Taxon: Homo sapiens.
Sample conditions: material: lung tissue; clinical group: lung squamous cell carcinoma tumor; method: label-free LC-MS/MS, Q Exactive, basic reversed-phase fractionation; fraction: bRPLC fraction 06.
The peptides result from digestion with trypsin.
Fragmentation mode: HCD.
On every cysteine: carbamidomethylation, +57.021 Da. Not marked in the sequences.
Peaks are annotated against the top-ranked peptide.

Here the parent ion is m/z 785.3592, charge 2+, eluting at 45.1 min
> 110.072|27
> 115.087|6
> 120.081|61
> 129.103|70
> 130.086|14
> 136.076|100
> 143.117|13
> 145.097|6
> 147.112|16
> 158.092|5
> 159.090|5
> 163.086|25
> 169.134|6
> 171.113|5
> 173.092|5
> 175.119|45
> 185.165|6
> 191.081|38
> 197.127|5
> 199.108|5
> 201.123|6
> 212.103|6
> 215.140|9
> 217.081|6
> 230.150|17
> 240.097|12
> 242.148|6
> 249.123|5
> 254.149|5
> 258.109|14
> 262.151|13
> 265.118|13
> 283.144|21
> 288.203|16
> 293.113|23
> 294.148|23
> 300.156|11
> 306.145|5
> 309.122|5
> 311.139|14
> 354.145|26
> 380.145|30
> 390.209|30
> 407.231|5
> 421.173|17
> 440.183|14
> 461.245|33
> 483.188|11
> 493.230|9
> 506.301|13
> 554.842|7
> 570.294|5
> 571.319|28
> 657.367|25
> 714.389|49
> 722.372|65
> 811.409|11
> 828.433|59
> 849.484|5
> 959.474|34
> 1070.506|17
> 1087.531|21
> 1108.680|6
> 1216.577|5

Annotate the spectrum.
175.119	y1 +R
262.151	y2 +S
390.209	y4 +GA
461.245	y5 +A
657.367	y7 +PV
714.389	y8 +G
828.433	y9 +N
959.474	y10 +M
1087.531	y11 +Q
1216.577	y12 +E
191.081	b1 +(+43.01)-F
354.145	b2 +Y
483.188	b3 +E
158.092	y1-NH3
811.409	y9-NH3
1070.506	y11-NH3
163.086	a1
143.117	internal VA-CO
169.134	internal PV-CO
171.113	internal VA
197.127	internal PV
240.097	internal EQ-H2O
254.149	internal GPV
258.109	internal EQ
265.118	internal YE-CO
293.113	internal YE
421.173	internal YEQ
120.081	imm(F)
136.076	imm(Y)

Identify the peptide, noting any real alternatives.
(+43.01)-FYEQMNGPVAGASR, 99%

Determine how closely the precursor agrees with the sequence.
Against the calculated m/z of 785.3594, the error is -0.2 ppm.